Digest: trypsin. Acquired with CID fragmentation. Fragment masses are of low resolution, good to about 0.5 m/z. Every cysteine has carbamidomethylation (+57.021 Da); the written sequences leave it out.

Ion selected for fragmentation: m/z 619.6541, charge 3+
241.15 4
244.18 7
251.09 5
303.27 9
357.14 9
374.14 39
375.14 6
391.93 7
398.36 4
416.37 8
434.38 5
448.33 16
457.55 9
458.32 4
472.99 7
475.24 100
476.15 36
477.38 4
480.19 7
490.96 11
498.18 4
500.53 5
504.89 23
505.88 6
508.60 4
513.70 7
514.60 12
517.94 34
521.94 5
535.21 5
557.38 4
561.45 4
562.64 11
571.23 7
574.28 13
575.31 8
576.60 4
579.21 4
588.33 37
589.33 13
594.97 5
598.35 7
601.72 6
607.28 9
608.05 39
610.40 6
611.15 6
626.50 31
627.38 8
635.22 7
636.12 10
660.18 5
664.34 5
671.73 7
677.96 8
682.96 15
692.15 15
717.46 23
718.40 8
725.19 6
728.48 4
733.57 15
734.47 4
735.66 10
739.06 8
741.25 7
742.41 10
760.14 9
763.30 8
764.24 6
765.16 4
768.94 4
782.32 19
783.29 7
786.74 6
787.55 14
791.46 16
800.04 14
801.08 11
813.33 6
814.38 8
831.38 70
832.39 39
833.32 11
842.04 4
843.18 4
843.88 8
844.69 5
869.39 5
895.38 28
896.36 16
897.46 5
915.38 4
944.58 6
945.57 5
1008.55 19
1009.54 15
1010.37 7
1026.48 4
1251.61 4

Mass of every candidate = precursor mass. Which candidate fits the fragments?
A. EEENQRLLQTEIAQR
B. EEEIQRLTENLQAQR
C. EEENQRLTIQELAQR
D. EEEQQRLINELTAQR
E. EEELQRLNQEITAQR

D fits best. The number of matched b and y ions is 12 for A, 9 for B, 12 for C, 21 for D and 13 for E.

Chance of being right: 99%
Identified fragments:
- 475.24: y4
- 831.38: y7
- 374.14: y3
- 832.39: y7 13C
- 588.33: y5
- 476.15: y4 13C
- 626.50: b10-H2O++
- 895.38: b7-H2O
- 504.89: b8-H2O++
- 717.46: y6
- 782.32: b6-H2O
- 896.36: b7-H2O 13C
- 448.33: b7-H2O++ or y11+++
- 682.96: b11-H2O++
- 733.57: b12-H2O++
- 692.15: b11++
- 800.04: y13++
- 589.33: y5 13C
- 490.96: y12+++
- 742.41: b12++
- 735.66: y12++
- 357.14: y3-NH3
- 457.55: b7++
- 607.28: y10++
- 303.27: y2
- 718.40: y6 13C
- 416.37: y7++
- 513.70: b8++
- 944.58: y8
- 375.14: y3 13C
- 498.18: b4-H2O
- 842.04: b14++
- 1251.61: b10-H2O
- 1026.48: b8